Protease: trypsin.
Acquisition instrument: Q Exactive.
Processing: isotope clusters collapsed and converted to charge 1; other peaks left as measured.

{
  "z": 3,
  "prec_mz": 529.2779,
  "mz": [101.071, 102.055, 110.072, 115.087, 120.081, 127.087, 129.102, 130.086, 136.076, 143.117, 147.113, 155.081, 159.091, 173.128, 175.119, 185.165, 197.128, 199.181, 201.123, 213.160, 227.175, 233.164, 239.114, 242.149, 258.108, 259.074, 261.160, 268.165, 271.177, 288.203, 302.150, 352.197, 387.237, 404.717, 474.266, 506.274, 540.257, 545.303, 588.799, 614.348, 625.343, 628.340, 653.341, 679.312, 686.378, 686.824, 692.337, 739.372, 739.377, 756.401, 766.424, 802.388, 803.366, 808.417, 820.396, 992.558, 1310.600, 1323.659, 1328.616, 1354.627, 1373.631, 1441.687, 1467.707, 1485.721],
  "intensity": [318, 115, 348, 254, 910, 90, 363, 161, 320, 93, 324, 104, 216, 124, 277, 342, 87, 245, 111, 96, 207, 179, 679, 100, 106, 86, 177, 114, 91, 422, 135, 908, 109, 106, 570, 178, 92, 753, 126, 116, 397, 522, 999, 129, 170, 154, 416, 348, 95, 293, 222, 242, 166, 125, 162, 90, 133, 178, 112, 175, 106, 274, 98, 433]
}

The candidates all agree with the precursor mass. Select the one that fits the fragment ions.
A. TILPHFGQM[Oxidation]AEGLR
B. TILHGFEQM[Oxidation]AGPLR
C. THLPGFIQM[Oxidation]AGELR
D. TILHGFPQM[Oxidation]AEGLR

C
Matched b and y ion counts: 7 for A, 2 for B, 11 for C and 7 for D.

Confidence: confident
Identified fragments:
mz,ion
653.341,b6+
120.081,imm. F
352.197,b3+
545.303,y5+
239.114,b2+
474.266,y4+
628.340,y6-CH4SO+
288.203,y2+
692.337,y6+
625.343,a6+
110.072,imm. H
101.071,imm. Q
756.401,y7-CH4SO+
175.119,y1+
802.388,y7-H2O+
766.424,b7+
233.164,internal-FI-CO
506.274,b5+
261.160,internal-FI
803.366,y7-NH3+
820.396,y7+
302.150,internal-PGF
102.055,imm. E
268.165,internal-LPG
258.108,internal-AGE
155.081,internal-PG
242.149,internal-IQ
271.177,y2-NH3+
127.087,internal-PG-CO